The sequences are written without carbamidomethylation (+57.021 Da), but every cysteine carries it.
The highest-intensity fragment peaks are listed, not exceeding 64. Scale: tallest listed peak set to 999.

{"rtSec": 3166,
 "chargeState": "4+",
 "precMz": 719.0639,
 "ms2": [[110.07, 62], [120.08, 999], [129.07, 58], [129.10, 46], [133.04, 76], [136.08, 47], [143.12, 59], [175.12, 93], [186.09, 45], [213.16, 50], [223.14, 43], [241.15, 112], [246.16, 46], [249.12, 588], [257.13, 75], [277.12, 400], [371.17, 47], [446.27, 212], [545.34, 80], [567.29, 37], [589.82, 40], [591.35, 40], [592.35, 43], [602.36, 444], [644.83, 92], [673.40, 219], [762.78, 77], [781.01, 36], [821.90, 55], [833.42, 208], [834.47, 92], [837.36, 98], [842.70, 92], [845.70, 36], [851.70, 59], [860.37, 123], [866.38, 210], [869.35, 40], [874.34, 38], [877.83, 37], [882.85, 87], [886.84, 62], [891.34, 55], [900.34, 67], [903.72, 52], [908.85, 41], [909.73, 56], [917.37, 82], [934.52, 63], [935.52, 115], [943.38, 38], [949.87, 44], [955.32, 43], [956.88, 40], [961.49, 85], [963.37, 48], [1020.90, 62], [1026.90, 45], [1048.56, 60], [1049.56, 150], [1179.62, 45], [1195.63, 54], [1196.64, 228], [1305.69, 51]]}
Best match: FEAGQMEVWDHTSNELQCAGVTVAR and a potassium ion in place of a proton (+37.956 Da), position not fixed by the fragments
Probability: 90%
Precursor neutral mass: 2872.226 Da
Fragment assignments: imm(H) (110.07), imm(F) (120.08), internal AG (129.07), imm(C(cam)) (133.04), y1+ (175.12), y2+ (246.16), a2+ (249.12), internal AGQ (257.13), b2+ (277.12), y4+ (446.27), y5+ (545.34), y6+ (602.36), y7+ (673.40), y20+++ (781.01), y15++ (821.90), y8+ (833.42), y22+++ (842.70), y23+++ (866.38), b15-H2O++ (891.34), b15++ (900.34), b16++ (956.88), y9+ (961.49), b17++ (1020.90)

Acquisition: Sample conditions: organism: Brassica napus; material: rapeseed protein isolate; extract: alkaline extraction, acid precipitation, soluble at pH 7.2, ultrafiltration 3 kDa. The proteins had been digested by trypsin. Instrument: Orbitrap Exploris 480; fragmentation: HCD.